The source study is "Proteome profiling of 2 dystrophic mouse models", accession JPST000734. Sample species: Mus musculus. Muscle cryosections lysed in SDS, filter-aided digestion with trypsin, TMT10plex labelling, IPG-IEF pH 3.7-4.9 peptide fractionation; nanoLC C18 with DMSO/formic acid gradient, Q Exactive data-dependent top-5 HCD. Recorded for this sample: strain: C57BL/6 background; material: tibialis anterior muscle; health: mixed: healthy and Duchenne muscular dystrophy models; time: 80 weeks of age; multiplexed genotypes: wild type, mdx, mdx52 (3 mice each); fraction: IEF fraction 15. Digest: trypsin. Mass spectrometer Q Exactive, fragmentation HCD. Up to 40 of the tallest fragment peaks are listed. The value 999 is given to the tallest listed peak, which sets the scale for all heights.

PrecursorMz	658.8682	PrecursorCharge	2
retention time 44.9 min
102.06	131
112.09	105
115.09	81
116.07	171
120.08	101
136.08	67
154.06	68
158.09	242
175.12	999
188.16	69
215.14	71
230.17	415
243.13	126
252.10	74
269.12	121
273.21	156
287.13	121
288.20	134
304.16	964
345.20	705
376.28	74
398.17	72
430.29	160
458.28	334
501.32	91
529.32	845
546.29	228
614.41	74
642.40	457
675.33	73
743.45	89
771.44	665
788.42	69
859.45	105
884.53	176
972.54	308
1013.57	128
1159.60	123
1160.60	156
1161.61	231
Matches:
1) [+229.1629]-DLAIEIEER (99%)
Elemental formula: C54[13C]4H98N13[15N]O20
Error: +2.4 ppm
Bonds covered: 8 of 8
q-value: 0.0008
Organism: Mus musculus
Observed mass: 1315.722 Da
Order not fixed by the main ion series: none
Labelled peaks:
E immonium	102.06
R-NH3 immonium	112.09
y1-NH3	158.09
y1	175.12
int IE-CO	215.14
whole tag	230.17
int IE	243.13
y2-NH3	287.13
y2	304.16
b1	345.20
a2	430.29
b2	458.28
a3	501.32
b3	529.32
y4	546.29
a4	614.41
b4	642.40
y5	675.33
a5	743.45
b5	771.44
y6	788.42
y7	859.45
b6	884.53
y8	972.54
b7	1013.57